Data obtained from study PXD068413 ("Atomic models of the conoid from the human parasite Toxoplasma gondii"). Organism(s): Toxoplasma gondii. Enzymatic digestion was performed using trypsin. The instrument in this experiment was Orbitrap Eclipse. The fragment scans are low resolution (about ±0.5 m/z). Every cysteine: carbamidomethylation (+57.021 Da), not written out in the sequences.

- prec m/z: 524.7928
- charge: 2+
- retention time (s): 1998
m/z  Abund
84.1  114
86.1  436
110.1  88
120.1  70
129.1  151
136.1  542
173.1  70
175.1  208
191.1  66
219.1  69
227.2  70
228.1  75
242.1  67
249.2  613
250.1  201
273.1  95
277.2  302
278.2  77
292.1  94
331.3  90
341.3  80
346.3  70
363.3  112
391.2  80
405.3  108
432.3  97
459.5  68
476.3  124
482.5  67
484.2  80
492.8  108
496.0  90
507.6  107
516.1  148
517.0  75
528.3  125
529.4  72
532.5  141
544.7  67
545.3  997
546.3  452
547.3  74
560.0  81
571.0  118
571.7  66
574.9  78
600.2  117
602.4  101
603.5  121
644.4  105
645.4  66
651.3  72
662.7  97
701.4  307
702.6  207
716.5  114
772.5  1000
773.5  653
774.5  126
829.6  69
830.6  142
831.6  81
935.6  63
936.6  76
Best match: LYAGVPVSSR
Confidence: very high, 99%
Precursor error: -0.2 ppm; Share of listed intensity explained: 49%; Backbone bonds with an ion: 6 of 9; Precursor neutral mass: 1047.571 Da; Stretches of unproven order: P6-S9
Explained peaks:
imm Y 136.1
y1 175.1
a2 249.2
y5(2+) 273.1
b2 277.2
y3-H2O or b3-NH3 331.3
b4 405.3
a5 476.3
precursor-H2O(2+) 516.1
y5-NH3 528.3
y5 545.3
y5+i 546.3
y6 644.4
y7 701.4
y8 772.5
y9 935.6